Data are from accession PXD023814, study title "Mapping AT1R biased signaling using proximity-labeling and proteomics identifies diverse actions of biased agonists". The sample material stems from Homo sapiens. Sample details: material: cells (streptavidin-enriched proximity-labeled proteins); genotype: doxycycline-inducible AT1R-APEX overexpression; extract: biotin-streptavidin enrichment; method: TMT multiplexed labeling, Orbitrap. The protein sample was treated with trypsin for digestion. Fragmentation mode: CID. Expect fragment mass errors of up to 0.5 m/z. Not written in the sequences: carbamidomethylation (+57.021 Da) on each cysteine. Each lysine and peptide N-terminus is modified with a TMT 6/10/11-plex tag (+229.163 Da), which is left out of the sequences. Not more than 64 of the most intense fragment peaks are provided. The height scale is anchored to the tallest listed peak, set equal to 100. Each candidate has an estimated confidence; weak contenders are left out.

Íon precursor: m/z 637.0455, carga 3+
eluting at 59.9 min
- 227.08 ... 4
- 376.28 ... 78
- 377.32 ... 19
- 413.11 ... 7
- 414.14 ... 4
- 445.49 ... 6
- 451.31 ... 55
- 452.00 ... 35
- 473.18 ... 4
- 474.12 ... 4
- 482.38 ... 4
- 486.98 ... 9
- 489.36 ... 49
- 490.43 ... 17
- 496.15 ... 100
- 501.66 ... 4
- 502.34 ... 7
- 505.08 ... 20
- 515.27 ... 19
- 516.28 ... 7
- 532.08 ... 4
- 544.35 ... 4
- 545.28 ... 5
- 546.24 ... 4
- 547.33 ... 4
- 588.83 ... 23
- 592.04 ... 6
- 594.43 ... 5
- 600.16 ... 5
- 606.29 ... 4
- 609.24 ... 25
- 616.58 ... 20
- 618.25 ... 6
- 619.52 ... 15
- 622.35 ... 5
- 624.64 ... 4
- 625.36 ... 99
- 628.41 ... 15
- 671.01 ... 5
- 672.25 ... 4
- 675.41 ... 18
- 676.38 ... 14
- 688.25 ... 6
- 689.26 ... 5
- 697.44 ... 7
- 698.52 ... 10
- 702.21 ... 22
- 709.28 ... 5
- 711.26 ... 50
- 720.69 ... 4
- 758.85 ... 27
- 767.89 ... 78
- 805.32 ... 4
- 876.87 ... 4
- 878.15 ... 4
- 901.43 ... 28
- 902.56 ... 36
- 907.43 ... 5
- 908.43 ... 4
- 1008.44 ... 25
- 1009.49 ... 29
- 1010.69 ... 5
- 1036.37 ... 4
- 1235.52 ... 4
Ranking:
1. ALTPPPTTPEWIK, 0.99
Modified residues: only the fixed ones
Chemical formula: C85[13C]8H147N17[15N]2O23
Precursor error: +1.1 ppm
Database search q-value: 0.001
Source protein: Sodium/potassium-transporting ATPase subunit alpha-1 (ATP1A1, P05023)
Taxon: Homo sapiens
Precursor neutral mass: 1908.115 Da
Marked peaks:
ion	m/z
y1	376.28
y2	489.36
y3	675.41
y5	901.43
y5^2+	451.31
y6^2+	501.66
b3	515.27
b5	709.28
b7	907.43
b8	1008.44
b8^2+	505.08
b11^2+	711.26
b12^2+	767.89
b4-H2O	594.43
b10-H2O^2+ or b10-NH3^2+	609.24
b12-H2O^2+ or b12-NH3^2+	758.85
y1 M+1	377.32
y2 M+1	490.43
b3 M+1	516.28